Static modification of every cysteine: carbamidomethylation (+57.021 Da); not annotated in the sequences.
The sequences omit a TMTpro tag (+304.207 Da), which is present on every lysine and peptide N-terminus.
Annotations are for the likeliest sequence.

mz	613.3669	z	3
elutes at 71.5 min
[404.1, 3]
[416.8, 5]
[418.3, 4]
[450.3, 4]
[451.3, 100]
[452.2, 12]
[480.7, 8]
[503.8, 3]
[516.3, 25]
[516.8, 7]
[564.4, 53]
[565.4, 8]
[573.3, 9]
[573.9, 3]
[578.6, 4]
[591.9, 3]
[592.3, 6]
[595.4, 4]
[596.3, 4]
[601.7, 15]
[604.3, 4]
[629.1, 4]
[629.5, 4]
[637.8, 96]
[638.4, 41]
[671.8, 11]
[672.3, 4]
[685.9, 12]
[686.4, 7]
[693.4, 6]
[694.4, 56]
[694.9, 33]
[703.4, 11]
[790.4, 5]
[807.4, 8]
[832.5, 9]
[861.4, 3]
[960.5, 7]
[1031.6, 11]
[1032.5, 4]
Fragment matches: 451.3 (y1) | 637.8 (b9++) | 694.4 (b10++) | 564.4 (y2) | 516.3 (b7++) | 685.9 (b10-H2O++ or b10-NH3++) | 452.2 (y1 M+1) | 1031.6 (b7) | 703.4 (b4) | 573.3 (b8++) | 832.5 (b5) | 565.4 (y2 M+1) | 480.7 (b6++) | 807.4 (y4) | 960.5 (b6) | 693.4 (y3) | 416.8 (b5++) | 790.4 (y4-NH3) | 418.3 (b1) | 1032.5 (b7 M+1) | 503.8 (y6++) | 861.4 (y5-NH3)
Likeliest peptide: IATIEQANEIK
Probability correct: 99%
PTMs: only the fixed ones | Precursor error: -0.9 ppm | Intensity explained: 74% | Backbone bonds with an ion: 8 of 10 | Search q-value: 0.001 | Cleavage: one end was not made by the enzyme | Residues the ladder does not order: A2-I4

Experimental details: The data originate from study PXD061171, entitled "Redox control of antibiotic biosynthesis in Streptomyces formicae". The sample under study is from Streptomyces formicae. Recorded for this sample: material: whole-cell biomass; medium: SFM agar; time: 5 days growth. The enzyme used for digestion was trypsin. These are CID spectra acquired on Orbitrap Eclipse. MS2 resolution: low (0.5 m/z tolerance).